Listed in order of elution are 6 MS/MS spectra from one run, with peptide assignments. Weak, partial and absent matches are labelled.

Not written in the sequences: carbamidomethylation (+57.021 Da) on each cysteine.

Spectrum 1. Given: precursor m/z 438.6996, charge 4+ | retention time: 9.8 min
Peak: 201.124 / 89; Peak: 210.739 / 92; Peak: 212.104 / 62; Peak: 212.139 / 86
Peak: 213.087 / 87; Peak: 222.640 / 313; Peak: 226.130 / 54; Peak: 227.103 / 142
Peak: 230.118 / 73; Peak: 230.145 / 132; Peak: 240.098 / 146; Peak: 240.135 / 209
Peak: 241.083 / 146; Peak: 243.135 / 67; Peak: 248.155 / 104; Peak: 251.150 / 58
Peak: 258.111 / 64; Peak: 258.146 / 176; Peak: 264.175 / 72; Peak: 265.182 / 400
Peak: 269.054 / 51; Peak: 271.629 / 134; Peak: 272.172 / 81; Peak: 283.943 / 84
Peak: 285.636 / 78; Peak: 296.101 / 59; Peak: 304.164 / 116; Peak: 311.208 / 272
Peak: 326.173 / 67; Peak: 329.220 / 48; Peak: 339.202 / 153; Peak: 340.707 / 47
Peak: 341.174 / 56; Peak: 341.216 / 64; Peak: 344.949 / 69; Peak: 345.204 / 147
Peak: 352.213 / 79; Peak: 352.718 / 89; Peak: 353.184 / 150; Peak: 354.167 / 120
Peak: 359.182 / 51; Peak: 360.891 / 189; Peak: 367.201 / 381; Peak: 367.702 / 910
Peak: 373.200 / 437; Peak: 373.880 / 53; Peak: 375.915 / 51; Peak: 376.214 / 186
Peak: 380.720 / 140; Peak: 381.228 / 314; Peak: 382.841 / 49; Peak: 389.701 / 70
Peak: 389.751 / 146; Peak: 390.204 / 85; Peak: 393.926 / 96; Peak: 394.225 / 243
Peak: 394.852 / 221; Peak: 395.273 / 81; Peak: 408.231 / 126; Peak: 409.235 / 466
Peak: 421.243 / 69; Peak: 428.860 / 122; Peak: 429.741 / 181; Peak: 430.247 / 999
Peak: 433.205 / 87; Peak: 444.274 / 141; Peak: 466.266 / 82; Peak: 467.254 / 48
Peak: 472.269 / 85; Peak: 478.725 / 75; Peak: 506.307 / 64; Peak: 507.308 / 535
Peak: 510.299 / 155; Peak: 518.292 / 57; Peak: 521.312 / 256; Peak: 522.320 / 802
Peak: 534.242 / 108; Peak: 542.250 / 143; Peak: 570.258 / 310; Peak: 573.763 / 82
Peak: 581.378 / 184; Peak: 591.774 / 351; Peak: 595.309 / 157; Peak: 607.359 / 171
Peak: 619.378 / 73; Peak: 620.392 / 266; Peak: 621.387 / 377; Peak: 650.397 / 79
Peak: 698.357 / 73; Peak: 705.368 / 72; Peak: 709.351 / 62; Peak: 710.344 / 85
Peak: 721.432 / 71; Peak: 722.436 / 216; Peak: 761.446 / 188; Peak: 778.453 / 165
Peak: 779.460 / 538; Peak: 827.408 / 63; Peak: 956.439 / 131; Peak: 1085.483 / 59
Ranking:
- RS[Phospho]FVPEEEKHEER, probability 90%
Calculated monoisotopic mass: 1750.7676 Da
Residues the ladder does not order: R1-P5, E12-R13
Annotated peaks: 226.130 -> b2-H3PO4; 285.636 -> y4²⁺; 304.164 -> y2; 341.174 -> y5-NH3²⁺; 373.200 -> b3-H3PO4; 394.852 -> b9³⁺; 433.205 -> y3; 472.269 -> b4-H3PO4; 478.725 -> y7²⁺; 534.242 -> y8-H2O²⁺; 570.258 -> y4; 591.774 -> b9²⁺; 698.357 -> y5; 827.408 -> y6; 956.439 -> y7; 1085.483 -> y8

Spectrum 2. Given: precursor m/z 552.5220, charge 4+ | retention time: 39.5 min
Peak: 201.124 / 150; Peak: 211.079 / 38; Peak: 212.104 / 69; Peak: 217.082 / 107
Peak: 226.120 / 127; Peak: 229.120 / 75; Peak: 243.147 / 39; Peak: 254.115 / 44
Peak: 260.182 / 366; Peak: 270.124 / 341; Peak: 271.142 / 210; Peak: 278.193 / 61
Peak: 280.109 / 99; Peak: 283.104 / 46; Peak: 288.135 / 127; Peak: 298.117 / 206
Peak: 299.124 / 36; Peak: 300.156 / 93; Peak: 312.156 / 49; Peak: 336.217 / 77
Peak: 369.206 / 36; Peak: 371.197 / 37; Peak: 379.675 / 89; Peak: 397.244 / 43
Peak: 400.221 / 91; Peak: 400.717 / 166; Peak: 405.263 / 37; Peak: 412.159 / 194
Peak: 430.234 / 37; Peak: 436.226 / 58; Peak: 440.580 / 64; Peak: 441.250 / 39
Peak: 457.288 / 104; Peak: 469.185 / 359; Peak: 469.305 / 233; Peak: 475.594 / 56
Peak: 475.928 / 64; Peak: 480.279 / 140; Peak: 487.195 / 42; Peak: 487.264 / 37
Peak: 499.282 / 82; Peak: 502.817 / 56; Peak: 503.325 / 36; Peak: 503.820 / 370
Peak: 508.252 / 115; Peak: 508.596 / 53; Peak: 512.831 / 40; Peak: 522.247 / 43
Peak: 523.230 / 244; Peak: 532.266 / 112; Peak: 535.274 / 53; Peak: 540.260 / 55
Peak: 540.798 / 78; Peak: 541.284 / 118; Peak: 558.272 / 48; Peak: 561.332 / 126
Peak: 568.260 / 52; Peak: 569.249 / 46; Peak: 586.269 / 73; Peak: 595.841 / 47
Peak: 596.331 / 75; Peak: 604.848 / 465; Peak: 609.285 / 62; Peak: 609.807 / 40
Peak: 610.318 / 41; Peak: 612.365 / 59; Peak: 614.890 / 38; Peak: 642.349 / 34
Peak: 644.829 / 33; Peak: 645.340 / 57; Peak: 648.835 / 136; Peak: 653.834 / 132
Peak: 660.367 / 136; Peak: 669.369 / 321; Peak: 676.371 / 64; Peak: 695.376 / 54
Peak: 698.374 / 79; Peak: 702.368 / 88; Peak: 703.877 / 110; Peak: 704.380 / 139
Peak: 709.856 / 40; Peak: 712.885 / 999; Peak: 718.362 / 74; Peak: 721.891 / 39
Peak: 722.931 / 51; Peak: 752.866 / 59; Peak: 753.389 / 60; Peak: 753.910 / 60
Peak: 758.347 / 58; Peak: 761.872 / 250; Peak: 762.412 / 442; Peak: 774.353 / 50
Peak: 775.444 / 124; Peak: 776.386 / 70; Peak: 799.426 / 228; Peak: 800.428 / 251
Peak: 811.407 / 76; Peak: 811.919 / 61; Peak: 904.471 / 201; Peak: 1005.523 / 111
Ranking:
- EWNGVVSESDS[Phospho]PVKRPGRK, probability 99%
Calculated monoisotopic mass: 2206.0532 Da
Residues the ladder does not order: E1-G4, D10-S11, P12-R15, P16-K19
Annotated peaks: 217.082 -> SE internal; 271.142 -> NGV internal; 288.135 -> a2; 298.117 -> b2-H2O; 412.159 -> b3-H2O; 436.226 -> y11³⁺; 457.288 -> y4; 469.185 -> b4-H2O; 469.305 -> y8²⁺; 487.195 -> b4; 503.820 -> y9-H3PO4²⁺; 508.252 -> y13³⁺; 558.272 -> a5; 561.332 -> y10-H3PO4²⁺; 568.260 -> b5-H2O; 586.269 -> b5; 604.848 -> y11-H3PO4²⁺; 610.318 -> y10²⁺; 644.829 -> y11-H2O²⁺; 653.834 -> y11²⁺; 669.369 -> y12-H3PO4²⁺; 712.885 -> y13-H3PO4²⁺; 718.362 -> y12²⁺; 752.866 -> y13-H2O²⁺; 761.872 -> y13²⁺; 762.412 -> y14-H3PO4²⁺; 811.407 -> y14²⁺

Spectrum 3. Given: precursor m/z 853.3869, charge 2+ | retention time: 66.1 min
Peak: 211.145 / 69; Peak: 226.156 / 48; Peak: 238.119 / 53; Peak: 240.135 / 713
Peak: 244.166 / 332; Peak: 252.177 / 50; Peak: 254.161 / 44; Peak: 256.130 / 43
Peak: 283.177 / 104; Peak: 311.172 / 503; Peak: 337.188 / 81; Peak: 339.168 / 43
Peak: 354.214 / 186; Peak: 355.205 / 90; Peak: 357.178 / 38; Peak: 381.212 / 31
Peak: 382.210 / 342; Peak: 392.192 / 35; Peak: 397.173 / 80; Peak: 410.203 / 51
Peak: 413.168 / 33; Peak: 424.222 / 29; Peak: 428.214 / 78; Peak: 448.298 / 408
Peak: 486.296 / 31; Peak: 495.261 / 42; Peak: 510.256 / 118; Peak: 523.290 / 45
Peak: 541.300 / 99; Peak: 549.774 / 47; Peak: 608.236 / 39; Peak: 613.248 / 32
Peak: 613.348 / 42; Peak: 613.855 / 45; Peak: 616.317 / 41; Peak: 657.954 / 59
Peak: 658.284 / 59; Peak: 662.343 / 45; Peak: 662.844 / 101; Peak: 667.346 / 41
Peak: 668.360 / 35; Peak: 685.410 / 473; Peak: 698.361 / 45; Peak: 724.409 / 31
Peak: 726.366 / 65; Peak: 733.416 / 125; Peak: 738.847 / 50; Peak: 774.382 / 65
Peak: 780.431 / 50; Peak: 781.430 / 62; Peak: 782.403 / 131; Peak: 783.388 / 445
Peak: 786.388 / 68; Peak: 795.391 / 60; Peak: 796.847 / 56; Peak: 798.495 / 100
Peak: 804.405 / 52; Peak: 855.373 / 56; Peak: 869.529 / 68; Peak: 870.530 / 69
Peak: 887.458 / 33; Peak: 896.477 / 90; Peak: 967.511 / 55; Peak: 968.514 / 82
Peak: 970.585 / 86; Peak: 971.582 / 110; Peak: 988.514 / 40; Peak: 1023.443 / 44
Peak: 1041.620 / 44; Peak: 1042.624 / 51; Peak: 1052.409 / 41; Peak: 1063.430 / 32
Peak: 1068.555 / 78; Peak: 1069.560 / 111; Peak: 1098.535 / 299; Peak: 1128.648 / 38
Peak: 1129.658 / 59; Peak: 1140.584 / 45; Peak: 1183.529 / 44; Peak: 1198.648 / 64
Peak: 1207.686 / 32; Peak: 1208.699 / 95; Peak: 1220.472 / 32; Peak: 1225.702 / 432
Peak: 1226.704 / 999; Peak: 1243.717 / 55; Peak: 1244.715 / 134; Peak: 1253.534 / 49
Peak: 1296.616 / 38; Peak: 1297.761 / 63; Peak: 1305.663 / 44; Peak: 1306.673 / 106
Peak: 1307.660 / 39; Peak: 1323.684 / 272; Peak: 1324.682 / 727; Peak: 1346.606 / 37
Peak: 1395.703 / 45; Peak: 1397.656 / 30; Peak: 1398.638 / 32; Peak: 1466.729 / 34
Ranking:
- LPTS[Phospho]EPEADAEIEPK, probability 65%
- LPT[Phospho]SEPEADAEIEPK, probability 30%
Too few site-determining ions to place the modification firmly.
Annotated peaks (best match): 211.145 -> b2; 226.156 -> y2-H2O; 244.166 -> y2; 381.212 -> b4-H3PO4; 428.214 -> y8-NH3²⁺; 486.296 -> y4; 510.256 -> b5-H3PO4; 549.774 -> y10²⁺; 608.236 -> b5; 668.360 -> y6-H2O; 783.388 -> y7-H2O; 796.847 -> y14²⁺; 804.405 -> precursor-H3PO4²⁺; 1098.535 -> y10; 1220.472 -> b11; 1296.616 -> y12-H3PO4; 1397.656 -> y13-H3PO4

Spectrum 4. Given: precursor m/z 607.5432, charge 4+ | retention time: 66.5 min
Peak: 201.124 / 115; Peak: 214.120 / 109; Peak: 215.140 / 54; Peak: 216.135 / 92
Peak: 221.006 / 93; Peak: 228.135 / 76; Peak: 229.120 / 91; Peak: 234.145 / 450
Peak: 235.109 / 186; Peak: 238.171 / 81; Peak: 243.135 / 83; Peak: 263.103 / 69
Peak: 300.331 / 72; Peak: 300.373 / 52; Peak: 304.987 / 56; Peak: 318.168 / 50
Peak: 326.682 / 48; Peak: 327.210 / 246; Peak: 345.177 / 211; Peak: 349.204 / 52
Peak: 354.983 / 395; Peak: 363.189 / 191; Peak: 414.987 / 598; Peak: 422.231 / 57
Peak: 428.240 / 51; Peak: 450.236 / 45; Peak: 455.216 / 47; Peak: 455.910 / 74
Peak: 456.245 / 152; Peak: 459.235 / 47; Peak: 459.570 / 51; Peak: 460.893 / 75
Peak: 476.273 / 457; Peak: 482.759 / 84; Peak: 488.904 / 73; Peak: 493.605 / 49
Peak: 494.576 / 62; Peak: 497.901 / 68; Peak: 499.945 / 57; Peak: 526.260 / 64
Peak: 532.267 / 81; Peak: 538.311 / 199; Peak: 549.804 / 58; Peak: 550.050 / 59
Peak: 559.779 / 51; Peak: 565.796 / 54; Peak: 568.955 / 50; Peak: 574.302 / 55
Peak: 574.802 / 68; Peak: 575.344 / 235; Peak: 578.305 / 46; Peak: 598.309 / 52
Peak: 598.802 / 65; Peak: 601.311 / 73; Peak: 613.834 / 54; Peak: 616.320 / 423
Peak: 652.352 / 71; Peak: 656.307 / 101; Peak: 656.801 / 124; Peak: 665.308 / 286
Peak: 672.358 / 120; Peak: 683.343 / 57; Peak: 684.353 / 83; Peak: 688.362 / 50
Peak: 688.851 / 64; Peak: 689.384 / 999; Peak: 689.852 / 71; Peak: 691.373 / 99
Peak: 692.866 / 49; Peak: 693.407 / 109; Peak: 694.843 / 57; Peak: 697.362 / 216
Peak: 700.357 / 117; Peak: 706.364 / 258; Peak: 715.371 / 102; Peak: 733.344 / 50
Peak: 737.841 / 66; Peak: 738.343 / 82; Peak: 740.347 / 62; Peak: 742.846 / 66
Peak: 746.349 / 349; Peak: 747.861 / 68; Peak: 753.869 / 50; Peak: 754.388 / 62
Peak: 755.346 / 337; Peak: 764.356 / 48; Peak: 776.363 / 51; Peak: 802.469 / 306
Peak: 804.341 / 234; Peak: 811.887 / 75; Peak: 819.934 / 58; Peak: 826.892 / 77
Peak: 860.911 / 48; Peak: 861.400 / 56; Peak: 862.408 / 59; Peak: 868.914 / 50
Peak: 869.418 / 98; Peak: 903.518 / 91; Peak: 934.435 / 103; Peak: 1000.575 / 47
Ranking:
- GRLPNNS[Phospho]SRPST[Phospho]PTINVLESK, probability 45%
- GRLPNNSS[Phospho]RPST[Phospho]PTINVLESK, probability 40%
- GRLPNNS[Phospho]SRPS[Phospho]TPTINVLESK, probability 5%
Too few site-determining ions to place the modification firmly.
Annotated peaks (best match): 216.135 -> y2-H2O; 234.145 -> y2; 318.168 -> b6-NH3²⁺; 326.682 -> b6²⁺; 345.177 -> y3-H2O; 363.189 -> y3; 456.245 -> NVLE internal; 476.273 -> y4; 482.759 -> b9-H3PO4²⁺; 538.311 -> b5; 574.802 -> b11-H3PO4²⁺; 575.344 -> y5; 652.352 -> b6; 665.308 -> b12-H3PO4²⁺; 672.358 -> y6-NH3; 683.343 -> y12²⁺; 689.384 -> y6; 764.356 -> b14-H3PO4²⁺; 802.469 -> y7; 804.341 -> b14-H2O²⁺; 903.518 -> y8; 1000.575 -> y9

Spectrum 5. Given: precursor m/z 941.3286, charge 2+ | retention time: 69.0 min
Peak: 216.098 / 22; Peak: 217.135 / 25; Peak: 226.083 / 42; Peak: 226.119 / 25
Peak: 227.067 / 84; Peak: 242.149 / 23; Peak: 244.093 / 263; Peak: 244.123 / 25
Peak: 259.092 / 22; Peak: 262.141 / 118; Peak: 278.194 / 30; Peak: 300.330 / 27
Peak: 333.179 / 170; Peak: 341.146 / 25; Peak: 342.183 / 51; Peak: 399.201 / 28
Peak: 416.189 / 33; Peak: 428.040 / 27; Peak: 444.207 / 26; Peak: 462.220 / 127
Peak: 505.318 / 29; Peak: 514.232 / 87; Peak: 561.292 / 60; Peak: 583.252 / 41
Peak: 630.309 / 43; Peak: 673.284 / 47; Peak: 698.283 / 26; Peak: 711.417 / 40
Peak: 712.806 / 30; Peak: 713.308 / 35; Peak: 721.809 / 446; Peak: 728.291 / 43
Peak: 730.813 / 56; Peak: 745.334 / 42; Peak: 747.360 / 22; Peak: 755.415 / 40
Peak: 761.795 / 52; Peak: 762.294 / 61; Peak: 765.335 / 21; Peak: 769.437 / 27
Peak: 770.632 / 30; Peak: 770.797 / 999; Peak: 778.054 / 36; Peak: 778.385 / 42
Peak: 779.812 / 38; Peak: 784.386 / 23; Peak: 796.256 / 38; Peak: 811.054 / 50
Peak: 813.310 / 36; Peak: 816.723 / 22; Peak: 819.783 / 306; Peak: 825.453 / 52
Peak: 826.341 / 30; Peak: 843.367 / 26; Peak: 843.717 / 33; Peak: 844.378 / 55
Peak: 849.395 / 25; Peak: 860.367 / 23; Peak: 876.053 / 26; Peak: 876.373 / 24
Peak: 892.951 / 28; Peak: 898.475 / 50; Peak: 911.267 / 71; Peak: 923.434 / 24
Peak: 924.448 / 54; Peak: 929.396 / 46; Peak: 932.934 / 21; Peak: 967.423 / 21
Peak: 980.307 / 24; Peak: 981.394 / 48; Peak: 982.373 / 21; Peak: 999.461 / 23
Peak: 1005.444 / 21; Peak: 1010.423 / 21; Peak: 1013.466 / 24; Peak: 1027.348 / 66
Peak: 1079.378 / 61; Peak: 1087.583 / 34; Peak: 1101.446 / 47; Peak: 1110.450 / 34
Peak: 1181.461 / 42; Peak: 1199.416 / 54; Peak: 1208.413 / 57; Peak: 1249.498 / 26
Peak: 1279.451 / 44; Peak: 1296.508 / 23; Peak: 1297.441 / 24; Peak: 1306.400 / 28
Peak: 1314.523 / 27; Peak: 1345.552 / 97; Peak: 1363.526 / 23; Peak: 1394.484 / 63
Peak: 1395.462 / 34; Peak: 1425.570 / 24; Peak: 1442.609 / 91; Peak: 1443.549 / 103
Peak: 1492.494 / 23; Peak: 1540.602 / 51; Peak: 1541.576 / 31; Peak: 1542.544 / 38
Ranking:
- DQPPFGDS[Phospho]DDS[Phospho]VEADK, probability 99%
Calculated monoisotopic mass: 1880.6391 Da
Residues the ladder does not order: D1-Q2, P4-D10, D15-K16
Annotated peaks: 216.098 -> a2; 226.083 -> b2-H2O; 226.119 -> QP internal; 227.067 -> b2-NH3; 244.093 -> b2; 262.141 -> y2; 333.179 -> y3; 341.146 -> b3; 342.183 -> PPF internal; 399.201 -> PPFG internal; 444.207 -> y4-H2O; 462.220 -> y4; 514.232 -> PPFGD internal; 561.292 -> y5; 630.309 -> y6-H3PO4; 728.291 -> y6; 745.334 -> y7-H3PO4; 770.797 -> y14-H3PO4²⁺; 819.783 -> y14²⁺; 826.341 -> b8-H3PO4; 860.367 -> y8-H3PO4; 1199.416 -> y11-H3PO4; 1443.549 -> y13-H3PO4; 1540.602 -> y14-H3PO4

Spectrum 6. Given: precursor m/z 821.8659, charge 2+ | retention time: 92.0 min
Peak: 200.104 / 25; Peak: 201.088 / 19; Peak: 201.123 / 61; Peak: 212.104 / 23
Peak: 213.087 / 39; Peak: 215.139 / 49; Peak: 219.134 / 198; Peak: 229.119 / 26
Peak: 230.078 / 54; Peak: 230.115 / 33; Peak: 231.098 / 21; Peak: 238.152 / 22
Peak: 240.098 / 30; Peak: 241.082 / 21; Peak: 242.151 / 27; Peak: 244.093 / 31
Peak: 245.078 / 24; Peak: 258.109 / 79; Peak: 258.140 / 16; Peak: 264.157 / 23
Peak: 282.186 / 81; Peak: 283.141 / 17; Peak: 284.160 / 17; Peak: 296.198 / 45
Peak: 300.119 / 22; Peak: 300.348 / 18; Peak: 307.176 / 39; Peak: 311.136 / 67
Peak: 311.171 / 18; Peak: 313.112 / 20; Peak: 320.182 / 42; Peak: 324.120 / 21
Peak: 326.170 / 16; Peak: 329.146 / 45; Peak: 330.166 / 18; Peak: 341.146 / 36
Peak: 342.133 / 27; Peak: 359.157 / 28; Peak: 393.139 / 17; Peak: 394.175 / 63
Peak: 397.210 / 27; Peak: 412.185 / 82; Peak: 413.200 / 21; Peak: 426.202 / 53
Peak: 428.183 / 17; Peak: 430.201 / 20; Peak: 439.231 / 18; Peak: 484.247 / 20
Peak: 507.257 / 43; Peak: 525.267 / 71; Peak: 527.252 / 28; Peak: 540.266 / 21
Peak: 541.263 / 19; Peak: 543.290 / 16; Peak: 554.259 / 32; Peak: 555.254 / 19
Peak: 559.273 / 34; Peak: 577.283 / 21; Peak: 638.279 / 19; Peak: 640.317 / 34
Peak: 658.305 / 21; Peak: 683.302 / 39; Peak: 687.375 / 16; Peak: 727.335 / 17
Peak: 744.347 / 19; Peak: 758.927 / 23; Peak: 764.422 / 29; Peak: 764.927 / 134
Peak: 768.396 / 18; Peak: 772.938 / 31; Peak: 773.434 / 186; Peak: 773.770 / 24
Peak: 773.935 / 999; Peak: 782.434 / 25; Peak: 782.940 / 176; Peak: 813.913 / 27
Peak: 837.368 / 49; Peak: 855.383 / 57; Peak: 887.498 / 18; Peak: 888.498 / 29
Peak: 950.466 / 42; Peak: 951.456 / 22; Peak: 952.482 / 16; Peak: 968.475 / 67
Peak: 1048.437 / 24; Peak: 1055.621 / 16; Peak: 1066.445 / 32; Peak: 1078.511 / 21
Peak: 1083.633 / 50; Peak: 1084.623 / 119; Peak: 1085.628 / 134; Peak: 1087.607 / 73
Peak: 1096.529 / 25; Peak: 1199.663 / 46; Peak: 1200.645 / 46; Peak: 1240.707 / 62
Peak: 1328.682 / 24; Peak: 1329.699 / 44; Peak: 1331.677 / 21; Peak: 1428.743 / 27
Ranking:
- EAQTLDS[Phospho]QIQETSI, probability 99%
Calculated monoisotopic mass: 1641.7135 Da
Residues the ladder does not order: E1-A2, T4-D6, S7-I9, Q10-E11, S13-I14
Annotated peaks: 201.088 -> b2; 201.123 -> y2-H2O; 219.134 -> y2; 311.136 -> b3-H2O; 320.182 -> y3; 329.146 -> b3; 412.185 -> b4-H2O; 525.267 -> b5-H2O; 559.273 -> y5-H2O; 577.283 -> y5; 658.305 -> b6; 727.335 -> b7-H3PO4; 855.383 -> b8-H3PO4; 968.475 -> b9-H3PO4; 1048.437 -> b9-H2O; 1066.445 -> b9; 1096.529 -> b10-H3PO4

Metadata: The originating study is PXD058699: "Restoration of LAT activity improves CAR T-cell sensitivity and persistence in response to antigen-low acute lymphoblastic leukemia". Species sampled: Homo sapiens. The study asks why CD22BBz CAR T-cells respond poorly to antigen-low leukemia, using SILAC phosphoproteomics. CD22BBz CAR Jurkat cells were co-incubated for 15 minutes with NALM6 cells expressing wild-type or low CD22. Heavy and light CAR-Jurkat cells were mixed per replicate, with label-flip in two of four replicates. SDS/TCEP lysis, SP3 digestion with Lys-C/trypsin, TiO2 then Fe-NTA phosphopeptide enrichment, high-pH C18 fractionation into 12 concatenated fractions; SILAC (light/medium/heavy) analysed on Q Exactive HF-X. Conditions of this sample: strain: Jurkat (CD22BBz CAR clone) co-incubated with NALM6; material: cells; time: 15 min co-incubation; extract: phosphopeptides (TiO2 and Fe-NTA enrichment); fraction: high pH fraction 6. Peptides were generated by digestion with trypsin. The spectra come from Q Exactive HF-X, and fragmentation was by HCD.